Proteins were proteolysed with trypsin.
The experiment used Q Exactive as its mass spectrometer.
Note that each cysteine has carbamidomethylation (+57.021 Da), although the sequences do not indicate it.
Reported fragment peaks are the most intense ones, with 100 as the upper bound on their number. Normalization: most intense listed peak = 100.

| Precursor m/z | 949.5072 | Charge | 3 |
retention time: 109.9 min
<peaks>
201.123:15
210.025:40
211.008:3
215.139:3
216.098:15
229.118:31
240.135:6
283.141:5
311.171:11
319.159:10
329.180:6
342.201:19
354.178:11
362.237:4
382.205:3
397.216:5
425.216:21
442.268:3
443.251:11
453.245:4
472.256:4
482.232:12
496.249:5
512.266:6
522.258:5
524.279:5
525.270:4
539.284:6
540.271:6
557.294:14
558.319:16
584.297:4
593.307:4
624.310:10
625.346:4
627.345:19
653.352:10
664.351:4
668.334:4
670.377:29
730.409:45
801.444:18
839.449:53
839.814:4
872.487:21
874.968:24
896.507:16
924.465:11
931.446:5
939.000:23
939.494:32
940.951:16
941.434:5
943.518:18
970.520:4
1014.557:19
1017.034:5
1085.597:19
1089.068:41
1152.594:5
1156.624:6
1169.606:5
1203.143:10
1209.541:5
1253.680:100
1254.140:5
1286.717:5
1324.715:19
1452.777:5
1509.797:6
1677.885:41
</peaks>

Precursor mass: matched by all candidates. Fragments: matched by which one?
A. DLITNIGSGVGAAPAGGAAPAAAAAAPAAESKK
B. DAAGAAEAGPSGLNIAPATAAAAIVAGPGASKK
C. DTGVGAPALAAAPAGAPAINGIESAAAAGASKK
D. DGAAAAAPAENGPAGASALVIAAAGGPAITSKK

A, i.e. DLITNIGSGVGAAPAGGAAPAAAAAAPAAESKK. Matched b and y ions by option: 27 for A, 1 for B, 2 for C and 1 for D.

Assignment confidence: 99%
Labelled peaks: a2 = 201.123; int(IT) = 215.139; int(TN) = 216.098; b2 = 229.118; int(AAP) = 240.135; int(PAGG) = 283.141; int(AAPA) = 311.171; int(ITN) = 329.180; b3 = 342.201; int(PAGGA) = 354.178; y3 = 362.237; int(PAAAA) = 382.205; int(PAGGAA) = 425.216; int(LITN) = 442.268; b4 = 443.251; int(PAAAAA) = 453.245; y10 2+ = 472.256; b5-H2O = 539.284; b5-NH3 = 540.271; b5 = 557.294; y14 2+ = 627.345; b6-NH3 = 653.352; b6 = 670.377; y7 = 730.409; y8 = 801.444; y20 2+ = 839.449; y9 = 872.487; y21 2+ = 874.968; y23 2+ = 939.000; y23 2+ 13C = 939.494; y10 = 943.518; b10 = 970.520; y11 = 1014.557; y25 2+ = 1017.034; y12 = 1085.597; y27 2+ = 1089.068; b13-NH3 = 1152.594; y13 = 1156.624; b13 = 1169.606; y14 = 1253.680; y15 = 1324.715; y17 = 1452.777; y18 = 1509.797; y20 = 1677.885